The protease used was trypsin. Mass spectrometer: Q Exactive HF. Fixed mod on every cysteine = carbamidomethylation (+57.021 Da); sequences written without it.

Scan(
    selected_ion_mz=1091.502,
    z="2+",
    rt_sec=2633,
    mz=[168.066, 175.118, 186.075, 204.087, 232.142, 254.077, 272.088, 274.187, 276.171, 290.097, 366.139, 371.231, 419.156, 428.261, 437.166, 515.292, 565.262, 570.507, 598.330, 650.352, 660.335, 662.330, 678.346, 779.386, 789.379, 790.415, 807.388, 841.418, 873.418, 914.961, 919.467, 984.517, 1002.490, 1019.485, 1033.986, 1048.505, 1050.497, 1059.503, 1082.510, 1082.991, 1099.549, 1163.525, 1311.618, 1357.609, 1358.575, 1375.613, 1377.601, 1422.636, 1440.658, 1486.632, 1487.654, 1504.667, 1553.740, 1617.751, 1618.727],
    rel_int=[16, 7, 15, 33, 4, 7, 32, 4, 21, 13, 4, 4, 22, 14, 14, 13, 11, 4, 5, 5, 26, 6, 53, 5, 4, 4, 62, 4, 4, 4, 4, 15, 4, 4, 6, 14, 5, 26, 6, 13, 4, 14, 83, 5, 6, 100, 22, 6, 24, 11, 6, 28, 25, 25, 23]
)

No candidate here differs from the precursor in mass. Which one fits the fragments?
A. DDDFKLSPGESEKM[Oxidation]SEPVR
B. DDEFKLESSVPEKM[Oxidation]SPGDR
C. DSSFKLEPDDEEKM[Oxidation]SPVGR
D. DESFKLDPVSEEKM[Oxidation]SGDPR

The answer is C, DSSFKLEPDDEEKM[Oxidation]SPVGR. How many b and y ions does each candidate match? 3 for A, 2 for B, 20 for C and 2 for D.

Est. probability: 0.99
Peak annotations:
ion	m/z
y1	175.118
y2	232.142
y4	428.261
y5	515.292
y6	662.330
y7	790.415
y8	919.467
y9	1048.505
y10	1163.525
y12	1375.613
y13	1504.667
y14	1617.751
y15(2+)	873.418
y18(2+)	1033.986
b3	290.097
b4	437.166
b5	565.262
b6	678.346
b7	807.388
b9	1019.485
y6-CH4SO	598.330
y9-CH4SO	984.517
y12-CH4SO	1311.618
y12-H2O	1357.609
y12-NH3	1358.575
y13-CH4SO	1440.658
y13-H2O	1486.632
y13-NH3	1487.654
y14-CH4SO	1553.740
y15-CH4SO(2+)	841.418
b3-H2O	272.088
b4-H2O	419.156
b6-H2O	660.335
b7-H2O	789.379
a6	650.352
precursor-CH4SO(2+)	1059.503
precursor-H2O(2+)	1082.510
precursor-NH3(2+)	1082.991
FK internal	276.171
KLE internal	371.231